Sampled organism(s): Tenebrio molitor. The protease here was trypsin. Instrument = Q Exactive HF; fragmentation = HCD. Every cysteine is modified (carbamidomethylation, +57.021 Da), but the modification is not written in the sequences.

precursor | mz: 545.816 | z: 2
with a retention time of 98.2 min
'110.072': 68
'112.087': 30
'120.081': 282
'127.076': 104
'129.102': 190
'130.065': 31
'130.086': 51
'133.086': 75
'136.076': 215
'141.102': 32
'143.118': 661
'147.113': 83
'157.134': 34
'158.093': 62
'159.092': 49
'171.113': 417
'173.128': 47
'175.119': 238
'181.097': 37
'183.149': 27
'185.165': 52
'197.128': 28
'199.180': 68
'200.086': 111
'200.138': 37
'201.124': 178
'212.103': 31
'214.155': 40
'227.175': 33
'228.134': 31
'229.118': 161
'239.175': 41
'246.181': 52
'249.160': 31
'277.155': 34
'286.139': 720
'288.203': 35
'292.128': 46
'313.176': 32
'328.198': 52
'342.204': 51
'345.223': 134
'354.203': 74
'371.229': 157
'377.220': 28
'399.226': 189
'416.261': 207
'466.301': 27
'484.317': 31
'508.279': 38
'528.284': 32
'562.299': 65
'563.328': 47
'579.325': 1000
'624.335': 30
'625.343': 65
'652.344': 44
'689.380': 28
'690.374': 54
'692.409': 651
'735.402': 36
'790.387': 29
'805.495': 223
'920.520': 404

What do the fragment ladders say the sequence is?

The precursor appears at m/z 545.816 with charge 2+; its neutral mass is 1089.617 Da.

The y series goes from the C-terminus, and its starting value is water plus a proton (19.018):
y1 175.119: +156.101 = R
y2 288.203: +113.084 = L/I
y3 345.223: +57.020 = G
y4 416.261: +71.038 = A
y5 579.325: +163.064 = Y
y6 692.409: +113.084 = L/I
y7 805.495: +113.086 = L/I
y8 920.520: +115.025 = D
Step from the last y ion to MH+: 170.10 = possibly A + V, or G + L/I

b series, N-terminal end first, starting from the mass of a proton (1.007):
b2 171.113: +170.106 = possibly A + V, or G + L/I
b3 286.139: +115.026 = D
b4 399.226: +113.087 = L/I

That gives <170.106>DLLYAGLR; these steps do not settle the rest. L stands for leucine or isoleucine, which have the same mass.

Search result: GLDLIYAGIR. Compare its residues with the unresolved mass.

Gap 170.106 -> GL (170.106)
Calculated mass 1089.618 Da; observed 1089.617 Da.

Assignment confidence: confident
Assignments:
mz,ion
175.119,y1
288.203,y2
345.223,y3
416.261,y4
579.325,y5
692.409,y6
805.495,y7
920.520,y8
171.113,b2
286.139,b3
399.226,b4
158.093,y1-17
328.198,y3-17
562.299,y5-17
143.118,a2
371.229,a4
199.180,internal-LI-28
201.124,internal-LD-28
227.175,internal-LI
229.118,internal-LD
249.160,internal-IY-28
277.155,internal-IY
292.128,internal-YAG
342.204,internal-LDL
112.087,imm. R-17
136.076,imm. Y